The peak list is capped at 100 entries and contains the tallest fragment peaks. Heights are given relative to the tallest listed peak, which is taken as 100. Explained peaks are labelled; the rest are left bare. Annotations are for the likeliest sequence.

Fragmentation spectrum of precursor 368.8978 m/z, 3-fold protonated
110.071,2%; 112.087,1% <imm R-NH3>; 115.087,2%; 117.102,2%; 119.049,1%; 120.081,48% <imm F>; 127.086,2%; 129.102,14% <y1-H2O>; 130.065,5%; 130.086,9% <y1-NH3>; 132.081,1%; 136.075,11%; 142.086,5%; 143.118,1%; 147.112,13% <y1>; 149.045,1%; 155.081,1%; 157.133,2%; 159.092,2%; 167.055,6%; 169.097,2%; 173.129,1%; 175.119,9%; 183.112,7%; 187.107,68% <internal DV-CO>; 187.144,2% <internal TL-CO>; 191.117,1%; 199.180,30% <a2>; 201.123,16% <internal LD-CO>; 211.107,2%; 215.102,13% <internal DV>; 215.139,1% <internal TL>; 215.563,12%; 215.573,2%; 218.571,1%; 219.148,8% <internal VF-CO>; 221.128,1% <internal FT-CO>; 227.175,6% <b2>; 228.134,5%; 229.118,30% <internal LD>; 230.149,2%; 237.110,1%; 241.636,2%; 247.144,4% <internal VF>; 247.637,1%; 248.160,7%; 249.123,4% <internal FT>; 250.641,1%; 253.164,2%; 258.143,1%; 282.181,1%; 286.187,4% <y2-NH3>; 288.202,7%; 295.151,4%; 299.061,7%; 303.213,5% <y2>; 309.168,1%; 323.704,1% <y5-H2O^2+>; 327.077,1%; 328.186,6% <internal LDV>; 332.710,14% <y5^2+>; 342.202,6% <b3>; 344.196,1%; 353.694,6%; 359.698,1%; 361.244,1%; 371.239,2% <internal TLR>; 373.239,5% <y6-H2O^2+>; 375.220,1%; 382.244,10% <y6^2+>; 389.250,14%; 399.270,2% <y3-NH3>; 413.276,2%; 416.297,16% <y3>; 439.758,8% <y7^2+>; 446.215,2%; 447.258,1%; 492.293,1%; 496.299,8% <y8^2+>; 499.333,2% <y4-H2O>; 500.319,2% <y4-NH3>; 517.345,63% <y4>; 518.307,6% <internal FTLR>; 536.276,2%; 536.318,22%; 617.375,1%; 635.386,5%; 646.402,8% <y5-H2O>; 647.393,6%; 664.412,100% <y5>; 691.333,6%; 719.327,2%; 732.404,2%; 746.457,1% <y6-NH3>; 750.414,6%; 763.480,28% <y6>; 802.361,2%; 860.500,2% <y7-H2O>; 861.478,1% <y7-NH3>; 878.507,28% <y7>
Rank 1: ILDVFTLRK (0.99)
Calculated mass: 1103.6703 Da; Error: +1.2 ppm; Explained intensity: 74%; Cleavages seen: 8 of 8

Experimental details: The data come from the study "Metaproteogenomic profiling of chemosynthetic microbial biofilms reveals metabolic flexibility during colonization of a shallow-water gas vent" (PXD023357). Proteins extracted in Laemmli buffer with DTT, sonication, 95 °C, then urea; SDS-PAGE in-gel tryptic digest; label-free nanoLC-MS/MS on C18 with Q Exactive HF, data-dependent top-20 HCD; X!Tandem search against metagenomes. Sample details: organism: microbial mat metagenome (Epsilon- and Gammaproteobacteria); material: filamentous microbial biofilm; setting: shallow-water marine gas vent, about 3 m depth; extract: total protein, Laemmli buffer and urea, in-gel trypsin digest; method: label-free nanoLC-MS/MS, C18, Q Exactive HF, data-dependent acquisition. enzyme=trypsin.